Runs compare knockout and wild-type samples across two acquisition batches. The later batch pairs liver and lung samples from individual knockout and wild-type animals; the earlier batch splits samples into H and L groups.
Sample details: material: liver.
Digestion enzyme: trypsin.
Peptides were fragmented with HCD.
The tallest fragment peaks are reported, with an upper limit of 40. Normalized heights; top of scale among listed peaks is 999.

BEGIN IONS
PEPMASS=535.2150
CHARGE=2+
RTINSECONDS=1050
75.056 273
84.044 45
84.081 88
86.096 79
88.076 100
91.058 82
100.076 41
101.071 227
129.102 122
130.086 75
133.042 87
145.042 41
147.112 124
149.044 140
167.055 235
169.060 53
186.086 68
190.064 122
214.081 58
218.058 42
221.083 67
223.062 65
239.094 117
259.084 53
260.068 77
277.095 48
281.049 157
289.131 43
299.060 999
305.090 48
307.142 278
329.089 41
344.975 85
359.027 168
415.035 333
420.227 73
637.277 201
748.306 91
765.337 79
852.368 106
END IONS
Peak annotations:
  84.044 immonium Q-NH3
  84.081 immonium K-NH3
  86.096 immonium L/I
  101.071 immonium Q
  129.102 y1-H2O
  130.086 y1-NH3
  133.042 immonium C(cam)
  147.112 y1
  190.064 a1
  218.058 b1
  277.095 a2
  289.131 y2-H2O
  305.090 b2
  307.142 y2
  420.227 y3
  637.277 y5
  748.306 y6-NH3
  765.337 y6
  852.368 y7
Candidate sequences:
1. (cam)-C(cam)SQGC(cam)IC(cam)K (good)
PTMs: carbamidomethylation on the N-terminus, carbamidomethylation on C1, carbamidomethylation on C5 and carbamidomethylation on C7
Chemical formula: C39H68N14O15S3
Monoisotopic mass: 1068.4151 Da
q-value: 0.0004
Measured neutral mass: 1068.415 Da